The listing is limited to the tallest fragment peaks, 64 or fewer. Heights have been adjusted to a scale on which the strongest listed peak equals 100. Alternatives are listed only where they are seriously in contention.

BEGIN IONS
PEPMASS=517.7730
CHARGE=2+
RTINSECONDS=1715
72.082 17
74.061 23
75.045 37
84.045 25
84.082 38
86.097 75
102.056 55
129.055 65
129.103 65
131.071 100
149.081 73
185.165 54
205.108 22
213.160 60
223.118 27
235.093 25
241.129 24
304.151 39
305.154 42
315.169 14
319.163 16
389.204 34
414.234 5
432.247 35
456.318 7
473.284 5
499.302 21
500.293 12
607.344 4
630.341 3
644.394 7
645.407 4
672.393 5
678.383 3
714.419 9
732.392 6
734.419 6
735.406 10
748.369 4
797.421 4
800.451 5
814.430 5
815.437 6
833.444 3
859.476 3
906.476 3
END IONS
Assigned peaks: y2 +SE 235.093 | b4 456.318 | b6 +SE 672.393 | b7 +Q 800.451 | a6 644.394 | immonium T 74.061 | immonium E-H2O 84.045 | immonium K-NH3 84.082 | immonium L/I 86.097 | immonium E 102.056
Candidates, best first:
- KLTISEQSE	90%
Elemental formula: C43H75N11O18 | Calculated monoisotopic mass: 1033.5292 Da | Mass error: +2.2 ppm | Explained intensity: 24% | Cleavages seen: 3 of 8 | Protein's organism: Plasmodium falciparum | Residues the ladder does not order: K1-I4, S5-E6, S8-E9

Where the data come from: The sample was taken from Plasmodium falciparum 3D7. Sample conditions: strain: 3D7. Proteolytic enzyme: trypsin. Acquisition details: instrument Q Exactive HF-X, fragmentation HCD.